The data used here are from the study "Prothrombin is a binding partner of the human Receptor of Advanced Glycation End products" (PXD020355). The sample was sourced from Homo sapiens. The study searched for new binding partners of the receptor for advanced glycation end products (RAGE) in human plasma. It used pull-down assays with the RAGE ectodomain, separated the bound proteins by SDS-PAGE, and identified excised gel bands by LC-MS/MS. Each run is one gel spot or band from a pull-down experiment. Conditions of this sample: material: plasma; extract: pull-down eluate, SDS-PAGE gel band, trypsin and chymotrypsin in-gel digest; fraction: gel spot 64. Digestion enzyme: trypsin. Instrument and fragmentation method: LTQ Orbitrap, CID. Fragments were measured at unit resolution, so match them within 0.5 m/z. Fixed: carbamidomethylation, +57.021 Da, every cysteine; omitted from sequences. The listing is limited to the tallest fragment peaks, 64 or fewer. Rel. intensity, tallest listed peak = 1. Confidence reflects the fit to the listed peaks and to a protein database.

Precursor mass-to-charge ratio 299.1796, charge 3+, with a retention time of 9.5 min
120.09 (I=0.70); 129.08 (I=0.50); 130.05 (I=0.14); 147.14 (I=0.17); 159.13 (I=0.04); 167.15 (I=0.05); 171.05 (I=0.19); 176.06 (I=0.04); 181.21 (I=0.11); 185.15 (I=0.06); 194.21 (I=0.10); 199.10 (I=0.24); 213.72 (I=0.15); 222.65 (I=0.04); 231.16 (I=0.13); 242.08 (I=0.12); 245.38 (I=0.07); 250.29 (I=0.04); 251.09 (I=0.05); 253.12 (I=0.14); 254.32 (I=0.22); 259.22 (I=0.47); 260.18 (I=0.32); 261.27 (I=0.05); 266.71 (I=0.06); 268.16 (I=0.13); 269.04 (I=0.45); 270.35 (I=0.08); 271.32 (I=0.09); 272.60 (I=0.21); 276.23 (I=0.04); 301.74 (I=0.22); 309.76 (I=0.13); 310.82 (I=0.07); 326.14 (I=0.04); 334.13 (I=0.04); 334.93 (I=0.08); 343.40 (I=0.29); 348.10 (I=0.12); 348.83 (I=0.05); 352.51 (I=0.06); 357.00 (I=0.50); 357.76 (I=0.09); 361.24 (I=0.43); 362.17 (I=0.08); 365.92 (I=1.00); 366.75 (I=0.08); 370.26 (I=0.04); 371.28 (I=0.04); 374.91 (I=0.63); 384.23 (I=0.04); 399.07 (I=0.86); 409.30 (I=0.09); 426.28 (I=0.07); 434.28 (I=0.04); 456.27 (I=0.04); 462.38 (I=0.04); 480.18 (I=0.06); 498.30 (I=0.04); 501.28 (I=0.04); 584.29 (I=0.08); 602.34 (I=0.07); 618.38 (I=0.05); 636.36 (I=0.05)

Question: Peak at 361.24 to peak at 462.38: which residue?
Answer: For a gap of 101.14, the match is threonine (T), with residue mass 101.05.

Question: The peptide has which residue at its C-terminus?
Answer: Lysine, symbol K.

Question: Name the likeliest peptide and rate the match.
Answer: FKTGTTLK
Conf.: probable, 95%

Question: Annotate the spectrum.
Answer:
120.09  Imm-F
129.08  y1-H2O
147.14  y1
181.21  y3++
259.22  b5-H2O++ or b2-NH3
268.16  b5++
276.23  b2
309.76  b6-H2O++
361.24  y3
362.17  y3 isotope
374.91  y7++
434.28  b4
462.38  y4
636.36  b6

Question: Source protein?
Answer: C4b-binding protein alpha chain (C4BPA, P04003), residues 71 to 78.

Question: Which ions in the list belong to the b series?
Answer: b2, b4, b5 and b6.

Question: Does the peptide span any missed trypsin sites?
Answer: 1: after K2.